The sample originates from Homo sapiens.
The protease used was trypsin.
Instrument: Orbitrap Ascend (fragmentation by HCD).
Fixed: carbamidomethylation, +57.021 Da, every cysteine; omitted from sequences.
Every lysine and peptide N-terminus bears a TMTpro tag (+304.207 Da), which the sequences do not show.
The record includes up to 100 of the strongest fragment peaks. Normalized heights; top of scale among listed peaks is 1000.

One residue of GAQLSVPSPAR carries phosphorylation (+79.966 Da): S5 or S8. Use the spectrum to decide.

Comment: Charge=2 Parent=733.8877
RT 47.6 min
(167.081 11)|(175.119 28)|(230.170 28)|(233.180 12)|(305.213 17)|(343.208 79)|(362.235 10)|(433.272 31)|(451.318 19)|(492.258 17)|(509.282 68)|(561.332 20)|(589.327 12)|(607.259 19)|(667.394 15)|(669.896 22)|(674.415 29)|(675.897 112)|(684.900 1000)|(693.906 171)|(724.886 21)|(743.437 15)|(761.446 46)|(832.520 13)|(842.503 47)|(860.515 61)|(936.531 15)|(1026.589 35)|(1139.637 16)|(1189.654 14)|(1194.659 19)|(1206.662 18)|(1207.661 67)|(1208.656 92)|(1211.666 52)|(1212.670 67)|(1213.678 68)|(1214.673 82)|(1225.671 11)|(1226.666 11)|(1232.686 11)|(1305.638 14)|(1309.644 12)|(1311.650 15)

site: S8 | peptide: GAQLSVPS[+79.9663]PAR. S8 fits y(5) at 607.259, b(5) at 761.446 and b(6) at 860.515; the alternative, S5, fails to.

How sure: confident
Peaks accounted for:
mz,ion
175.12,y(1)
305.21,intact tag
343.21,y(3)
362.24,b(1)
433.27,b(2)
509.28,y(5)-H3PO4
561.33,b(3)
607.26,y(5)
674.42,b(4)
684.90,precursor-H3PO4^2
724.89,precursor-H2O^2
743.44,b(5)-H2O
761.45,b(5)
832.52,a(6)
842.50,b(6)-H2O
860.52,b(6)
936.53,y(9)-H3PO4
1026.59,b(8)-H3PO4